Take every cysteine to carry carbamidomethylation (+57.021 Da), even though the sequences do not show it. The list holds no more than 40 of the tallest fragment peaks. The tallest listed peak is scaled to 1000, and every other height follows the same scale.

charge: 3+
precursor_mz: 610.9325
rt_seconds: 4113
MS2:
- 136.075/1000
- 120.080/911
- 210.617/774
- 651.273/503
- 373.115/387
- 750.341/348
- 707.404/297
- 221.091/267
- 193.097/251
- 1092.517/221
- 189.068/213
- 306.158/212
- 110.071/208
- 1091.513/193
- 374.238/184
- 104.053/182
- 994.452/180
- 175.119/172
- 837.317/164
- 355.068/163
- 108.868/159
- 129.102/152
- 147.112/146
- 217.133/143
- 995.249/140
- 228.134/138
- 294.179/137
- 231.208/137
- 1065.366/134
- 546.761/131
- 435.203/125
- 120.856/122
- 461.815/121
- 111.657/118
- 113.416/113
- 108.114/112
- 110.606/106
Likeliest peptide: GYFPCDPPFVTDEMR
Assignment confidence: 0.99
Molecular formula: C82H115N19O25S2
Matched intensity: 56%
Bonds covered: 8 of 14
Precursor neutral mass: 1829.776 Da
Labelled peaks: 175.12 [y1], 306.16 [y2], 435.20 [y3], 651.27 [y5], 750.34 [y6], 994.45 [y8], 1091.51 [y9], 221.09 [b2], 837.32 [b7], 193.10 [a2], 373.12 [int PCD], 104.05 [imm. M], 120.08 [imm. F], 136.08 [imm. Y], 1092.52 [y9 M+1]

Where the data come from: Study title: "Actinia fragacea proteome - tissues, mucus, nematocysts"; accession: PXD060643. Taxonomy: Actinia fragacea. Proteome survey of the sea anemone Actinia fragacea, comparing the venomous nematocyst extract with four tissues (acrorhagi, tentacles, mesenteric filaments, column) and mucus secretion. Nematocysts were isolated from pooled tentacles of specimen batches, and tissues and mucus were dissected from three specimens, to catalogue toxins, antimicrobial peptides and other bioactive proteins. Recorded for this sample: material: nematocysts; extract: SDT buffer protein extract, trypsin digest. The proteins were cleaved with trypsin. Note that the instrument was Q Exactive HF.